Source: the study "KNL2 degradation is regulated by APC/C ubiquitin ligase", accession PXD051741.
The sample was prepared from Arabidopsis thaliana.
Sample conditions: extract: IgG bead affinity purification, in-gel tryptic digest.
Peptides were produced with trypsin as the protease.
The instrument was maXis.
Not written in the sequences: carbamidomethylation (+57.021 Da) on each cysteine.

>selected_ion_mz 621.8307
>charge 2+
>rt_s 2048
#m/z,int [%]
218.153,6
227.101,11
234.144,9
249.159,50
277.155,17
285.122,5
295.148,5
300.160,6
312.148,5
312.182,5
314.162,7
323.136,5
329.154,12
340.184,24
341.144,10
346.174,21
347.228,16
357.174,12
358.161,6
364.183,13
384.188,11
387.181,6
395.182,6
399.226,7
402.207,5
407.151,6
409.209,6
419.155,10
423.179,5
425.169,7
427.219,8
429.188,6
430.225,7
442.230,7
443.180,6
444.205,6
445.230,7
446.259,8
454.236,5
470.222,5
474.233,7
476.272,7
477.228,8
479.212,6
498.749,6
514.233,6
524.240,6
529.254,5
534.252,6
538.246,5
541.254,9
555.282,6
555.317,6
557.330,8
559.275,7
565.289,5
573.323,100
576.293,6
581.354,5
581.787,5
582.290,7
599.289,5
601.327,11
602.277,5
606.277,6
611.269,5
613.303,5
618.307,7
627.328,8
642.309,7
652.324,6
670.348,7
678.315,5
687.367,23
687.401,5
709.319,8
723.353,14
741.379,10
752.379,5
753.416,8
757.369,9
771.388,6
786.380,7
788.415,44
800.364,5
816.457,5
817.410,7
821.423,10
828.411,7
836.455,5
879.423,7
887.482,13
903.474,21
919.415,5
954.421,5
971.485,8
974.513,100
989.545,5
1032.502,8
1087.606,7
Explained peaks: 218.153 [y2], 446.259 [y4], 687.401 [y7], 816.457 [y8], 903.474 [y9], 1032.502 [y10], 565.289 [y11++], 340.184 [b3], 427.219 [b4], 409.209 [b4-H2O], 538.246 [b5-H2O]
Proposed peptides: {"LPESEVAALDAK": "high"}
Chemical formula: C54H91N13O20; Precursor mass error: -2.8 ppm; Matched intensity: 10%; Backbone bonds with an ion: 7 of 11; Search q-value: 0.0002; Order not fixed by the main ion series: V6-A8, L9-D10, A11-K12